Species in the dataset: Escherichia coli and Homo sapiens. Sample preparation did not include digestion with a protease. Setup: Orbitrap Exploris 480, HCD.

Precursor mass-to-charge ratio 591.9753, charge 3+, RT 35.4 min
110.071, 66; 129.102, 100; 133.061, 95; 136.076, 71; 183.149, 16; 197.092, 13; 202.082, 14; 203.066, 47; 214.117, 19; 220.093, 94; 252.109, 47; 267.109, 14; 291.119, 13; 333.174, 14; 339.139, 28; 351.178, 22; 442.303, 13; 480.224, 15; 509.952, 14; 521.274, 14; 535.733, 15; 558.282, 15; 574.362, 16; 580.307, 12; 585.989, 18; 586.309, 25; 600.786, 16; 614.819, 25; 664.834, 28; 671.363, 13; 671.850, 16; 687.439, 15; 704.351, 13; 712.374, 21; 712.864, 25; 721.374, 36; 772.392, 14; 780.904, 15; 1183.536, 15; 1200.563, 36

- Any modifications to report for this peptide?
  No, none to report.

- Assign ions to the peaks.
  133.061 (y1 +N); 220.093 (y2 +S); 333.174 (y3 +I); 687.439 (y6 +LKI); 712.374 (y12 2+); 780.904 (y13 2+ +H); 214.117 (b2 +VN); 351.178 (b3 +H); 480.224 (b4 +E); 1200.563 (b10); 600.786 (b10 2+); 664.834 (b11 2+ +K); 721.374 (b12 2+ +I); 202.082 (y2-H2O); 203.066 (y2-NH3); 772.392 (y13-NH3 2+); 197.092 (b2-NH3); 535.733 (b9-NH3 2+); 1183.536 (b10-NH3); 712.864 (b12-NH3 2+); 252.109 (NH internal); 267.109 (HE internal); 442.303 (SLKI internal); 110.071 (H immonium); 136.076 (Y immonium)

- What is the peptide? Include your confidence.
  VNHEKYDNSLKIISN (very high)

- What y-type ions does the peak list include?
  y1, y2, y3, y6, y12 and y13.

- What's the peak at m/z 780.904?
  m/z 780.904 = y13 2+; the last 13 residues (HEKYDNSLKIISN), charge 2+.

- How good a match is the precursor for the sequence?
  Error in ppm: -0.9 (calculated m/z 591.9758).

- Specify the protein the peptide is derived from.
  Glyceraldehyde-3-phosphate dehydrogenase (GAPDH, P04406, Homo sapiens), residues 135 to 149.